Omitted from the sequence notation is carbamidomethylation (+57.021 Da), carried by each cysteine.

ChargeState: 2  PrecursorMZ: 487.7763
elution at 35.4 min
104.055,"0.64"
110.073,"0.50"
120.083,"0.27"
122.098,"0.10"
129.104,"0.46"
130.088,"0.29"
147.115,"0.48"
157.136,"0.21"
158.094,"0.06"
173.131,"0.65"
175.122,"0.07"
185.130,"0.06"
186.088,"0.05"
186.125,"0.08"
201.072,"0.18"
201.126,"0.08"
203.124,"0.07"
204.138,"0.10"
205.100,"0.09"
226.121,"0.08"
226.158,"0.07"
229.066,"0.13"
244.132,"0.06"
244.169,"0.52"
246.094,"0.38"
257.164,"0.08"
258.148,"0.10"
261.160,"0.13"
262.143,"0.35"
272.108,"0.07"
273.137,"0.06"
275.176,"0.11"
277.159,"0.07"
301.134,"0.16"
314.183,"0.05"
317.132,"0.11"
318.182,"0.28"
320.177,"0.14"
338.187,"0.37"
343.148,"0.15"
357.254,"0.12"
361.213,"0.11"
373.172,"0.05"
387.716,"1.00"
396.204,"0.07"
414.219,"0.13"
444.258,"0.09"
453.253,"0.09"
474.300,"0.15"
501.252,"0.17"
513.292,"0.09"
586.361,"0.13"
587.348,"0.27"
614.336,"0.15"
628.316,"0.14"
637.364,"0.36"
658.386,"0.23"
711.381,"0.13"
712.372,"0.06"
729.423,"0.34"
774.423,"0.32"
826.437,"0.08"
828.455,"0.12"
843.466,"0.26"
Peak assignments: 110.07 (imm(H)) | 129.10 (y1-H2O) | 130.09 (y1-NH3) | 147.12 (y1) | 173.13 (a2) | 201.13 (b2) | 244.13 (y2-H2O) | 262.14 (y2) | 273.14 (internal HY-CO) | 277.16 (internal YL) | 301.13 (internal HY) | 320.18 (b3-H2O) | 338.19 (b3) | 361.21 (y3) | 387.72 (y6^2) | 414.22 (internal LHY) | 444.26 (y7^2) | 474.30 (y4) | 501.25 (b4) | 513.29 (internal HYLV) | 614.34 (b5) | 637.36 (y5) | 774.42 (y6)
Top candidate: SLHYLVDK
Confidence: 0.99
PTMs: none | Formula: C45H71N11O13 | Mass error: +15.1 ppm | Intensity explained: 50% | Cleavages seen: 7 of 7 | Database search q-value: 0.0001 | Taxon: Carnobacterium maltaromaticum | Observed mass: 973.538 Da | Order taken from the database: none

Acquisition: The sample: material: bacterial cells; medium: meat simulation medium; time: exponential growth phase. The peptides result from digestion with trypsin. How were the spectra acquired? On Q Exactive HF-X, using HCD.